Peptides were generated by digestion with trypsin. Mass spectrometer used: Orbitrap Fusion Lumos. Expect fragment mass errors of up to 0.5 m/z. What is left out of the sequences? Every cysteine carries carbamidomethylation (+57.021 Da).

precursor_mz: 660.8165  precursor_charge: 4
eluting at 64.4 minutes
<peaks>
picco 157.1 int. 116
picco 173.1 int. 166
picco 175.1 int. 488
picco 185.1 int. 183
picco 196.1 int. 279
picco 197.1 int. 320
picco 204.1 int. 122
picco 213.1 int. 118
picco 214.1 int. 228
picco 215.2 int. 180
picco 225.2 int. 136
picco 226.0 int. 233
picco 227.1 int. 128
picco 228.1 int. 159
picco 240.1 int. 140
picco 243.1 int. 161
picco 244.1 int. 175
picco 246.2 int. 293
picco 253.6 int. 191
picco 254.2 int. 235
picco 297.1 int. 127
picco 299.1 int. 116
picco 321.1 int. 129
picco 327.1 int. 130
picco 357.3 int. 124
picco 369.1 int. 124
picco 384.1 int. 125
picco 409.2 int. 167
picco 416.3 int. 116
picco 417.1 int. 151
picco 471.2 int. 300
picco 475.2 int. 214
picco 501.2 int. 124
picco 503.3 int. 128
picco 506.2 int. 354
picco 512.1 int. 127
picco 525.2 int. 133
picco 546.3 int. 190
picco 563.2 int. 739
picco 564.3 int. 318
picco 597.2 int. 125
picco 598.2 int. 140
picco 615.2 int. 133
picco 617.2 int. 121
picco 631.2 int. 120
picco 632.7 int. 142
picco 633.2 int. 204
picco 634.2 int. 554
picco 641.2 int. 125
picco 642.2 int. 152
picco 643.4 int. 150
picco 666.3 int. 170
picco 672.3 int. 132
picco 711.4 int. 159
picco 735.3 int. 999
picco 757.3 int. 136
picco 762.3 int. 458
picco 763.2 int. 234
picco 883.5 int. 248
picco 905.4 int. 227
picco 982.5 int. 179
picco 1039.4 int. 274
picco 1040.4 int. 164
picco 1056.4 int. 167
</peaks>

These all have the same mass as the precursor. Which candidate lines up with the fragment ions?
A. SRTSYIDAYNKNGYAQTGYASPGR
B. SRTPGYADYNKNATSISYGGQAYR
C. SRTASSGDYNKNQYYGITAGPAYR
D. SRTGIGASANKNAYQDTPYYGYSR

Option C: SRTASSGDYNKNQYYGITAGPAYR.

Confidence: firm
Peak labels:
175.1	y_1
409.2	y_3
506.2	y_4
253.6	y_4^2
563.2	y_5
634.2	y_6
735.3	y_7
905.4	y_9
244.1	b_2
173.1	b_3^2
503.3	b_5
762.3	b_8
641.2	b_12^2
321.1	y_2-NH3
617.2	y_6-NH3
226.0	b_2-H2O
327.1	b_3-H2O
475.2	a_5
1039.4	b_10 or b_19^2
564.3	y_5 iso1
763.2	b_8 iso1